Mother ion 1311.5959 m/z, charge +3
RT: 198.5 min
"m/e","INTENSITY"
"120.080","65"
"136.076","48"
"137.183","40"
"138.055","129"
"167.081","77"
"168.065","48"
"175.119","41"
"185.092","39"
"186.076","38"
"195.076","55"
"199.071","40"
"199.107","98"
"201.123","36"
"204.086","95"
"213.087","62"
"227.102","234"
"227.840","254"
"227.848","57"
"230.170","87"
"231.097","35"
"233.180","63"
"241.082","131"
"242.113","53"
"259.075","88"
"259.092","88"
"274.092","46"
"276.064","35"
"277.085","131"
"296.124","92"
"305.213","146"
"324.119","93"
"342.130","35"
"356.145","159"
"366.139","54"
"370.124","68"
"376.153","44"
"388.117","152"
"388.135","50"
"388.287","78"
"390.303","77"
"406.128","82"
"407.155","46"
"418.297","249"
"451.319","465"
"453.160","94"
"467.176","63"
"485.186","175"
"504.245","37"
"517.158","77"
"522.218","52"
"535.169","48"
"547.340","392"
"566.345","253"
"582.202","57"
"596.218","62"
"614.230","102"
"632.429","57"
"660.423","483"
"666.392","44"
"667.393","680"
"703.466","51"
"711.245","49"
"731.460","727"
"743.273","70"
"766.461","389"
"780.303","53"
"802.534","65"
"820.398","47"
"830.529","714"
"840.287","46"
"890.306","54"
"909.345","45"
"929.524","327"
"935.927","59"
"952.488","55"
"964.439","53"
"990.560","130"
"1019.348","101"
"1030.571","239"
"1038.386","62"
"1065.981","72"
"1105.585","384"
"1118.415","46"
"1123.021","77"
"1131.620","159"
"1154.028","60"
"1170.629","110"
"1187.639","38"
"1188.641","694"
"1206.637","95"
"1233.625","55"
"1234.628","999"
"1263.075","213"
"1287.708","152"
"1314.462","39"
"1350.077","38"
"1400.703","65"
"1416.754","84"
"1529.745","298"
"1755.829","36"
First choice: [+304.2071]-LELAVC[+57.0215]DEPS[+79.9663]EPEEEEEM[+15.9949]EVGTTYVTDK[+304.2071], probability 0.99
PTMs: a TMTpro tag on the N-terminus, carbamidomethylation on C6, phosphorylation on S10, oxidation on M18 and a TMTpro tag on K28; Chemical formula: C151[13C]14H261N32[15N]4O67PS2; Precursor mass error: +0.1 ppm; Backbone bonds with an ion: 18 of 27; From protein: DNA mismatch repair protein Msh6 (MSH6, P52701); Neutral mass: 3931.766 Da; Order not fixed by the main ion series: P9-M18
Explained peaks: y1 451.319, y2 566.345, y3 667.393, y4 766.461, y5 929.524, y6 1030.571, y7 1131.620, y8 1188.641, y9 1287.708, y10 1416.754, y20^2 1350.077, b1 418.297, b2 547.340, b3 660.423, b4 731.460, b5 830.529, b6 990.560, b7 1105.585, b8 1234.628, y8-H2O 1170.629, b10-H3PO4 1400.703, b11-H3PO4 1529.745, b13-H3PO4 1755.829, a1 390.303, a3 632.429, a4 703.466, a5 802.534, a8 1206.637, int. EP-CO 199.107, int. VT 201.123, int. EP 227.102, int. EE-CO 231.097, int. EE-H2O 241.082, int. EM[+15.9949]-H2O 259.075, int. EE 259.092, int. C[+57.0215]D 276.064, int. EM[+15.9949] 277.085, int. DEP-H2O 324.119, int. DEP 342.130, int. EPE 356.145, int. EEE-H2O 370.124, int. M[+15.9949]EV 376.153, int. EEM[+15.9949]-H2O 388.117, int. EEE 388.135, int. EEM[+15.9949] 406.128, int. EPEE 485.186, int. EEEM[+15.9949] 535.169, int. PEEEE 614.230, int. PEEEEE 743.273, Imm-Y 136.076, whole tag 305.213

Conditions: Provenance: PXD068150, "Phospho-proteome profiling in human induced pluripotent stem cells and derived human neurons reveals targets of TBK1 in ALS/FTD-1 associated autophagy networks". The sample derives from Homo sapiens. The sample: method: TMTpro 18-plex, Orbitrap HCD MS2. The digesting enzyme was trypsin. Note that fragmentation was by HCD.